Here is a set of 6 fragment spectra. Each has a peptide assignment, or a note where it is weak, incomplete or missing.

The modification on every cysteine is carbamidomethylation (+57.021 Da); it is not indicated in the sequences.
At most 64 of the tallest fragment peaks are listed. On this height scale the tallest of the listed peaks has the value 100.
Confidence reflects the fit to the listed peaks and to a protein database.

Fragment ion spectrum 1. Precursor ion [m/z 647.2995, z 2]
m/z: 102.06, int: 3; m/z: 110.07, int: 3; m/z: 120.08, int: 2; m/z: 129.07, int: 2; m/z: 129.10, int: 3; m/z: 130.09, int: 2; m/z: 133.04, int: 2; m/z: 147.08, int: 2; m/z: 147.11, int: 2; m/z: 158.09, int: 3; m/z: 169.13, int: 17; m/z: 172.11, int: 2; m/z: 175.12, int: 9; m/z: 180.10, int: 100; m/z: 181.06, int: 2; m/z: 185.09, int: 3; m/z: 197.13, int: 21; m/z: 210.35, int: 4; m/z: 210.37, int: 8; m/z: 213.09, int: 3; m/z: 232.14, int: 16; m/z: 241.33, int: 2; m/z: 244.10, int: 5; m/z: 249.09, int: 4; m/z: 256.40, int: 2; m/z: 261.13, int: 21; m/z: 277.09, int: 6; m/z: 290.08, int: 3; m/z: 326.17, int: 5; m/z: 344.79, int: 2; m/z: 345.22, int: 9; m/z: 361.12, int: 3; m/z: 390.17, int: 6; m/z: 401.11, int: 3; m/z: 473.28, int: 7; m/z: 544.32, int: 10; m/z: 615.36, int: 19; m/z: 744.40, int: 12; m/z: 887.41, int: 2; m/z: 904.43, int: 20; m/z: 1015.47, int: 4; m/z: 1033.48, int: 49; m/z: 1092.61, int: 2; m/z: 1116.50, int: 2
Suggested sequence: LM(+15.99)ECEAAQLGR
Chance of being right: 0.99
PTMs: oxidation on M2; Elemental formula: C51H88N16O19S2; Precursor mass error: -0.7 ppm; Intensity explained: 57%; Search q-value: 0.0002; From protein: DNA mismatch repair protein MutS (mutS, Q0KCC0)
Fragment ions:
m/z: 102.06, int: 3, id: immonium E; m/z: 110.07, int: 3, id: unassigned; m/z: 120.08, int: 2, id: unassigned; m/z: 129.07, int: 2, id: unassigned; m/z: 129.10, int: 3, id: unassigned; m/z: 130.09, int: 2, id: unassigned; m/z: 133.04, int: 2, id: immonium C(cam); m/z: 147.08, int: 2, id: unassigned; m/z: 147.11, int: 2, id: unassigned; m/z: 158.09, int: 3, id: y1-NH3; m/z: 169.13, int: 17, id: unassigned; m/z: 172.11, int: 2, id: unassigned; m/z: 175.12, int: 9, id: y1; m/z: 180.10, int: 100, id: unassigned; m/z: 181.06, int: 2, id: unassigned; m/z: 185.09, int: 3, id: unassigned; m/z: 197.13, int: 21, id: b2-CH4SO; m/z: 210.35, int: 4, id: unassigned; m/z: 210.37, int: 8, id: unassigned; m/z: 213.09, int: 3, id: unassigned; m/z: 232.14, int: 16, id: y2; m/z: 241.33, int: 2, id: unassigned; m/z: 244.10, int: 5, id: unassigned; m/z: 249.09, int: 4, id: int. M(+15.99)E-CO; m/z: 256.40, int: 2, id: unassigned; m/z: 261.13, int: 21, id: b2; m/z: 277.09, int: 6, id: int. M(+15.99)E; m/z: 290.08, int: 3, id: int. EC; m/z: 326.17, int: 5, id: b3-CH4SO; m/z: 344.79, int: 2, id: unassigned; m/z: 345.22, int: 9, id: y3; m/z: 361.12, int: 3, id: int. CEA; m/z: 390.17, int: 6, id: b3; m/z: 401.11, int: 3, id: unassigned; m/z: 473.28, int: 7, id: y4; m/z: 544.32, int: 10, id: y5; m/z: 615.36, int: 19, id: y6; m/z: 744.40, int: 12, id: y7; m/z: 887.41, int: 2, id: y8-NH3; m/z: 904.43, int: 20, id: y8; m/z: 1015.47, int: 4, id: unassigned; m/z: 1033.48, int: 49, id: y9; m/z: 1092.61, int: 2, id: unassigned; m/z: 1116.50, int: 2, id: unassigned

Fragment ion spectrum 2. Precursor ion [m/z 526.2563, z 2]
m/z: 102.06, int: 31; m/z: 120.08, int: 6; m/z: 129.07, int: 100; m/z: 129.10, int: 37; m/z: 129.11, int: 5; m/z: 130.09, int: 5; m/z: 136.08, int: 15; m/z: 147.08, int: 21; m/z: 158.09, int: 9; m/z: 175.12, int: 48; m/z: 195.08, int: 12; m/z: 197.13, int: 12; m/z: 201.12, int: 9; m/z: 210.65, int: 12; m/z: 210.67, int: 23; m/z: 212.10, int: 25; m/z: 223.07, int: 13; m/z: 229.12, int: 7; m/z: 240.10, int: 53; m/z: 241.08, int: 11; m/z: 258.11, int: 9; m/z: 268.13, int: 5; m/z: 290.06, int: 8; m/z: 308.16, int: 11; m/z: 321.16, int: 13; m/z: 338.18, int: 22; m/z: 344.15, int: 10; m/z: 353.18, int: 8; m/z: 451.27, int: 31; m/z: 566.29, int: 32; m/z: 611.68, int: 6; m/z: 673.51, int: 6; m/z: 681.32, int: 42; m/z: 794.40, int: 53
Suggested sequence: EQLDDLYR
Chance of being right: 0.99
PTMs: none; Elemental formula: C45H70N12O17; Precursor mass error: -0.1 ppm; Intensity explained: 57%; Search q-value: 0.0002; From protein: UPF0250 protein H16_A0303 (H16_A0303, Q0KEW7)
Fragment ions:
m/z: 102.06, int: 31, id: a1; m/z: 120.08, int: 6, id: unassigned; m/z: 129.07, int: 100, id: unassigned; m/z: 129.10, int: 37, id: unassigned; m/z: 129.11, int: 5, id: unassigned; m/z: 130.09, int: 5, id: unassigned; m/z: 136.08, int: 15, id: immonium Y; m/z: 147.08, int: 21, id: unassigned; m/z: 158.09, int: 9, id: y1-NH3; m/z: 175.12, int: 48, id: y1; m/z: 195.08, int: 12, id: unassigned; m/z: 197.13, int: 12, id: unassigned; m/z: 201.12, int: 9, id: int. LD-CO; m/z: 210.65, int: 12, id: unassigned; m/z: 210.67, int: 23, id: unassigned; m/z: 212.10, int: 25, id: unassigned; m/z: 223.07, int: 13, id: unassigned; m/z: 229.12, int: 7, id: int. LD; m/z: 240.10, int: 53, id: b2-H2O; m/z: 241.08, int: 11, id: b2-NH3; m/z: 258.11, int: 9, id: b2; m/z: 268.13, int: 5, id: unassigned; m/z: 290.06, int: 8, id: unassigned; m/z: 308.16, int: 11, id: unassigned; m/z: 321.16, int: 13, id: y2-NH3; m/z: 338.18, int: 22, id: y2; m/z: 344.15, int: 10, id: int. LDD; m/z: 353.18, int: 8, id: b3-H2O; m/z: 451.27, int: 31, id: y3; m/z: 566.29, int: 32, id: y4; m/z: 611.68, int: 6, id: unassigned; m/z: 673.51, int: 6, id: unassigned; m/z: 681.32, int: 42, id: y5; m/z: 794.40, int: 53, id: y6

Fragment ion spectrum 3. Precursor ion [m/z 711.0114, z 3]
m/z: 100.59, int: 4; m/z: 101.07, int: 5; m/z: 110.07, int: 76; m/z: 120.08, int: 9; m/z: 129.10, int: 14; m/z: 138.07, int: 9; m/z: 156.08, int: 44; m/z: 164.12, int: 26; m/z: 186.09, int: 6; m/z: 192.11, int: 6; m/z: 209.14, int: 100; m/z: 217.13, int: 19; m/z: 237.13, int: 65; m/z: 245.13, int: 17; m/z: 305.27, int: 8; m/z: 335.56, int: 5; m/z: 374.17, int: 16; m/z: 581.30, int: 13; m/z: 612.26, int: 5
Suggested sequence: HVPFEPEGAGGAASDKPGGTIH
Chance of being right: 0.60
Fragment ions:
m/z: 100.59, int: 4, id: unassigned; m/z: 101.07, int: 5, id: unassigned; m/z: 110.07, int: 76, id: immonium H; m/z: 120.08, int: 9, id: immonium F; m/z: 129.10, int: 14, id: unassigned; m/z: 138.07, int: 9, id: y1-H2O; m/z: 156.08, int: 44, id: y1; m/z: 164.12, int: 26, id: unassigned; m/z: 186.09, int: 6, id: int. GAG; m/z: 192.11, int: 6, id: unassigned; m/z: 209.14, int: 100, id: a2; m/z: 217.13, int: 19, id: int. PF-CO; m/z: 237.13, int: 65, id: b2; m/z: 245.13, int: 17, id: int. PF; m/z: 305.27, int: 8, id: unassigned; m/z: 335.56, int: 5, id: unassigned; m/z: 374.17, int: 16, id: int. PFE; m/z: 581.30, int: 13, id: y6; m/z: 612.26, int: 5, id: unassigned

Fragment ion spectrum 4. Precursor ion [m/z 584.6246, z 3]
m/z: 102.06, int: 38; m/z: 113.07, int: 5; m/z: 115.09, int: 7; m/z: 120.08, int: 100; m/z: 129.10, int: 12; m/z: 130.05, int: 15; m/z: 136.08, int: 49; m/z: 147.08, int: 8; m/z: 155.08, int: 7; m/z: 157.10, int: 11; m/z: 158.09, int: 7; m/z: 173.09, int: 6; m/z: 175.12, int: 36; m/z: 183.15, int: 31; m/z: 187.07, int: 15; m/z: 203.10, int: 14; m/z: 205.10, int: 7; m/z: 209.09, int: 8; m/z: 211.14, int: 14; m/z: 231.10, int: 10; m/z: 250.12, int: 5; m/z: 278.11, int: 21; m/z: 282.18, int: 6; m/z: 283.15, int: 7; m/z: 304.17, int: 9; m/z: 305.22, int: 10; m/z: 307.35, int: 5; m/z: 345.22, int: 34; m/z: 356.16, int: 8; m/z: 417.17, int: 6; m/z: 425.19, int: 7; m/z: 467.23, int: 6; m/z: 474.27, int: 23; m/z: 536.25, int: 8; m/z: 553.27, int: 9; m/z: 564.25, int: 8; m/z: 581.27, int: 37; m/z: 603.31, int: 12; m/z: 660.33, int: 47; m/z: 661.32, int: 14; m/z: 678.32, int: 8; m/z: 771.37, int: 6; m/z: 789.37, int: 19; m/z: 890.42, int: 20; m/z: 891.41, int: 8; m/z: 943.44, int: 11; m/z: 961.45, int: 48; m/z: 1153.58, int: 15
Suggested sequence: VGFYNPLATEGEEGLR
Chance of being right: 0.99
PTMs: none; Elemental formula: C78H118N20O26; Precursor mass error: -0.4 ppm; Intensity explained: 85%; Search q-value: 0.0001; From protein: Small ribosomal subunit protein bS16 (rpsP, Q0KD81)
Fragment ions:
m/z: 102.06, int: 38, id: immonium E; m/z: 113.07, int: 5, id: unassigned; m/z: 115.09, int: 7, id: unassigned; m/z: 120.08, int: 100, id: immonium F; m/z: 129.10, int: 12, id: a2; m/z: 130.05, int: 15, id: unassigned; m/z: 136.08, int: 49, id: immonium Y; m/z: 147.08, int: 8, id: unassigned; m/z: 155.08, int: 7, id: int. AT-H2O; m/z: 157.10, int: 11, id: b2; m/z: 158.09, int: 7, id: y1-NH3; m/z: 173.09, int: 6, id: int. AT; m/z: 175.12, int: 36, id: y1; m/z: 183.15, int: 31, id: int. PL-CO; m/z: 187.07, int: 15, id: int. EG; m/z: 203.10, int: 14, id: int. TE-CO; m/z: 205.10, int: 7, id: int. GF; m/z: 209.09, int: 8, id: unassigned; m/z: 211.14, int: 14, id: int. PL; m/z: 231.10, int: 10, id: int. TE; m/z: 250.12, int: 5, id: int. YN-CO; m/z: 278.11, int: 21, id: int. YN; m/z: 282.18, int: 6, id: int. PLA; m/z: 283.15, int: 7, id: unassigned; m/z: 304.17, int: 9, id: b3; m/z: 305.22, int: 10, id: unassigned; m/z: 307.35, int: 5, id: unassigned; m/z: 345.22, int: 34, id: y3; m/z: 356.16, int: 8, id: unassigned; m/z: 417.17, int: 6, id: unassigned; m/z: 425.19, int: 7, id: unassigned; m/z: 467.23, int: 6, id: b4; m/z: 474.27, int: 23, id: y4; m/z: 536.25, int: 8, id: unassigned; m/z: 553.27, int: 9, id: unassigned; m/z: 564.25, int: 8, id: b5-NH3; m/z: 581.27, int: 37, id: b5; m/z: 603.31, int: 12, id: y5; m/z: 660.33, int: 47, id: y6; m/z: 661.32, int: 14, id: unassigned; m/z: 678.32, int: 8, id: b6; m/z: 771.37, int: 6, id: y7-H2O; m/z: 789.37, int: 19, id: y7; m/z: 890.42, int: 20, id: y8; m/z: 891.41, int: 8, id: unassigned; m/z: 943.44, int: 11, id: y9-H2O; m/z: 961.45, int: 48, id: y9; m/z: 1153.58, int: 15, id: y11-H2O

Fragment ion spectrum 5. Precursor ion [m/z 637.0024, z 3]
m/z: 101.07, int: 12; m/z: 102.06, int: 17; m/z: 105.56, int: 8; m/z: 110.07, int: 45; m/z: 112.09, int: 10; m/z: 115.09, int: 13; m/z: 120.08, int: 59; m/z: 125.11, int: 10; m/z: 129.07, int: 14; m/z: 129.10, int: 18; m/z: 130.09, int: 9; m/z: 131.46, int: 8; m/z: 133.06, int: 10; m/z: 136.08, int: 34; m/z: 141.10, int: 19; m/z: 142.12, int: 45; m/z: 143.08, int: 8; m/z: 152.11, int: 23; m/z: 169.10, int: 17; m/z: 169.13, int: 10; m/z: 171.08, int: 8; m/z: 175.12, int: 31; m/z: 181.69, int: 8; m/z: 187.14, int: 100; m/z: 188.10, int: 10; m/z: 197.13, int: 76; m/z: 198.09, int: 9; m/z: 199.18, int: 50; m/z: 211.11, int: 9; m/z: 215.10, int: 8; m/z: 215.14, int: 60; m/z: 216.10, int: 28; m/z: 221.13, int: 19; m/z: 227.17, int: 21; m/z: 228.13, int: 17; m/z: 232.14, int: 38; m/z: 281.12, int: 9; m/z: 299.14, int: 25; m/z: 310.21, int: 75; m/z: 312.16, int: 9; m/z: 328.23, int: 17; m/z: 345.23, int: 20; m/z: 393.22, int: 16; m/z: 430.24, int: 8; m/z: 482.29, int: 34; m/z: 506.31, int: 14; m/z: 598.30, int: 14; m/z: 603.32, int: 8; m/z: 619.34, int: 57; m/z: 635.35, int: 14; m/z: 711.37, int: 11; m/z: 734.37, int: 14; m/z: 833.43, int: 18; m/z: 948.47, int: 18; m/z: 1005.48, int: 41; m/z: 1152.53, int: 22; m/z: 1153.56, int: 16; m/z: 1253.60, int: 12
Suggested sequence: LTLINTTFGDVDHHLGR
Chance of being right: 0.99
PTMs: none; Elemental formula: C84H133N25O26; Precursor mass error: +0.0 ppm; Intensity explained: 66%; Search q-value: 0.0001; From protein: Acyl-CoA dehydrogenase (H16_A1068, Q0KCR2)
Fragment ions:
m/z: 101.07, int: 12, id: unassigned; m/z: 102.06, int: 17, id: unassigned; m/z: 105.56, int: 8, id: unassigned; m/z: 110.07, int: 45, id: immonium H; m/z: 112.09, int: 10, id: immonium R-NH3; m/z: 115.09, int: 13, id: unassigned; m/z: 120.08, int: 59, id: immonium F; m/z: 125.11, int: 10, id: unassigned; m/z: 129.07, int: 14, id: unassigned; m/z: 129.10, int: 18, id: unassigned; m/z: 130.09, int: 9, id: unassigned; m/z: 131.46, int: 8, id: unassigned; m/z: 133.06, int: 10, id: unassigned; m/z: 136.08, int: 34, id: unassigned; m/z: 141.10, int: 19, id: unassigned; m/z: 142.12, int: 45, id: unassigned; m/z: 143.08, int: 8, id: unassigned; m/z: 152.11, int: 23, id: unassigned; m/z: 169.10, int: 17, id: unassigned; m/z: 169.13, int: 10, id: unassigned; m/z: 171.08, int: 8, id: unassigned; m/z: 175.12, int: 31, id: y1; m/z: 181.69, int: 8, id: unassigned; m/z: 187.14, int: 100, id: a2; m/z: 188.10, int: 10, id: int. NT-CO; m/z: 197.13, int: 76, id: b2-H2O; m/z: 198.09, int: 9, id: int. NT-H2O; m/z: 199.18, int: 50, id: int. LI-CO; m/z: 211.11, int: 9, id: unassigned; m/z: 215.10, int: 8, id: int. DV; m/z: 215.14, int: 60, id: b2; m/z: 216.10, int: 28, id: int. NT; m/z: 221.13, int: 19, id: unassigned; m/z: 227.17, int: 21, id: int. LI; m/z: 228.13, int: 17, id: int. IN; m/z: 232.14, int: 38, id: y2; m/z: 281.12, int: 9, id: unassigned; m/z: 299.14, int: 25, id: unassigned; m/z: 310.21, int: 75, id: b3-H2O; m/z: 312.16, int: 9, id: unassigned; m/z: 328.23, int: 17, id: b3; m/z: 345.23, int: 20, id: y3; m/z: 393.22, int: 16, id: unassigned; m/z: 430.24, int: 8, id: unassigned; m/z: 482.29, int: 34, id: y4; m/z: 506.31, int: 14, id: unassigned; m/z: 598.30, int: 14, id: unassigned; m/z: 603.32, int: 8, id: unassigned; m/z: 619.34, int: 57, id: y5; m/z: 635.35, int: 14, id: unassigned; m/z: 711.37, int: 11, id: unassigned; m/z: 734.37, int: 14, id: y6; m/z: 833.43, int: 18, id: y7; m/z: 948.47, int: 18, id: y8; m/z: 1005.48, int: 41, id: y9; m/z: 1152.53, int: 22, id: y10; m/z: 1153.56, int: 16, id: unassigned; m/z: 1253.60, int: 12, id: y11

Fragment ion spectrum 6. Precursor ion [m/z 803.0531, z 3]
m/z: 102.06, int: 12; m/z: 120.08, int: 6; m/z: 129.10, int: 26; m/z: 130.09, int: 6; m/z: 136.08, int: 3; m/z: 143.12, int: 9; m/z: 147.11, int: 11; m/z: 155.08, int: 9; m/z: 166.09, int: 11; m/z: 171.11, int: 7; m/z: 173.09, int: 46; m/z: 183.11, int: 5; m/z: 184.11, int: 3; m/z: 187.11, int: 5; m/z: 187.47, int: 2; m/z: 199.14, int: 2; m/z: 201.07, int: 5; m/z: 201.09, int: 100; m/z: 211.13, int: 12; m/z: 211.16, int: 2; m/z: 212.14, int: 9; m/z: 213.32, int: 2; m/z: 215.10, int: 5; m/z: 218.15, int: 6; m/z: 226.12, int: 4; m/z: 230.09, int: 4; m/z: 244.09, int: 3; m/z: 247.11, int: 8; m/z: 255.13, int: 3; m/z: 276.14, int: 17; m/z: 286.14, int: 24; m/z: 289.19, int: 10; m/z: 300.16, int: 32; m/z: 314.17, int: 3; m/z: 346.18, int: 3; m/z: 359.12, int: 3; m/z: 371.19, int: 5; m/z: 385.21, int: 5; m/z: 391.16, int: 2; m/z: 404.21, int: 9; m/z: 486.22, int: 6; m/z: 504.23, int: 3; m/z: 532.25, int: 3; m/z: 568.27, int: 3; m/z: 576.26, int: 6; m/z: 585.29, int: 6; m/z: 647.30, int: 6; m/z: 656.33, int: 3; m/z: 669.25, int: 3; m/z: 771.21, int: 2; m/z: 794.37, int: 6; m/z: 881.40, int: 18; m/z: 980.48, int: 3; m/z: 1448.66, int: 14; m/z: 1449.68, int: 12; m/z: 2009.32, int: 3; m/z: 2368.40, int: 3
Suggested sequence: AEVADVVM(+15.99)KPQNEVSFAGDDAAK
Chance of being right: 0.99
PTMs: oxidation on M8; Elemental formula: C102H163N27O38S; Precursor mass error: +0.1 ppm; Intensity explained: 79%; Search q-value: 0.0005; From protein: Probable transcriptional regulatory protein H16_A0916 (H16_A0916, Q0KD59)
Fragment ions:
m/z: 102.06, int: 12, id: immonium E; m/z: 120.08, int: 6, id: immonium F; m/z: 129.10, int: 26, id: y1-H2O; m/z: 130.09, int: 6, id: y1-NH3; m/z: 136.08, int: 3, id: unassigned; m/z: 143.12, int: 9, id: int. VA-CO; m/z: 147.11, int: 11, id: y1; m/z: 155.08, int: 9, id: unassigned; m/z: 166.09, int: 11, id: unassigned; m/z: 171.11, int: 7, id: int. VA; m/z: 173.09, int: 46, id: a2; m/z: 183.11, int: 5, id: unassigned; m/z: 184.11, int: 3, id: unassigned; m/z: 187.11, int: 5, id: int. VS; m/z: 187.47, int: 2, id: unassigned; m/z: 199.14, int: 2, id: int. VV; m/z: 201.07, int: 5, id: unassigned; m/z: 201.09, int: 100, id: b2; m/z: 211.13, int: 12, id: unassigned; m/z: 211.16, int: 2, id: unassigned; m/z: 212.14, int: 9, id: unassigned; m/z: 213.32, int: 2, id: unassigned; m/z: 215.10, int: 5, id: int. DV; m/z: 218.15, int: 6, id: y2; m/z: 226.12, int: 4, id: int. PQ; m/z: 230.09, int: 4, id: unassigned; m/z: 244.09, int: 3, id: int. NE; m/z: 247.11, int: 8, id: int. VM(+15.99); m/z: 255.13, int: 3, id: unassigned; m/z: 276.14, int: 17, id: int. M(+15.99)K; m/z: 286.14, int: 24, id: int. VAD; m/z: 289.19, int: 10, id: y3; m/z: 300.16, int: 32, id: b3; m/z: 314.17, int: 3, id: int. DVV; m/z: 346.18, int: 3, id: int. VVM(+15.99); m/z: 359.12, int: 3, id: int. AGDD; m/z: 371.19, int: 5, id: b4; m/z: 385.21, int: 5, id: int. VADV; m/z: 391.16, int: 2, id: int. FAGD; m/z: 404.21, int: 9, id: y4; m/z: 486.22, int: 6, id: b5; m/z: 504.23, int: 3, id: unassigned; m/z: 532.25, int: 3, id: unassigned; m/z: 568.27, int: 3, id: unassigned; m/z: 576.26, int: 6, id: unassigned; m/z: 585.29, int: 6, id: b6; m/z: 647.30, int: 6, id: y7; m/z: 656.33, int: 3, id: unassigned; m/z: 669.25, int: 3, id: unassigned; m/z: 771.21, int: 2, id: unassigned; m/z: 794.37, int: 6, id: y8; m/z: 881.40, int: 18, id: y9; m/z: 980.48, int: 3, id: y10; m/z: 1448.66, int: 14, id: y14; m/z: 1449.68, int: 12, id: unassigned; m/z: 2009.32, int: 3, id: unassigned; m/z: 2368.40, int: 3, id: unassigned

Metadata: The material is from Cupriavidus necator H16. The proteins had been digested by trypsin. Measurements were performed with Q Exactive HF as the instrument. The software merged each recognised isotope cluster into one peak at charge 1.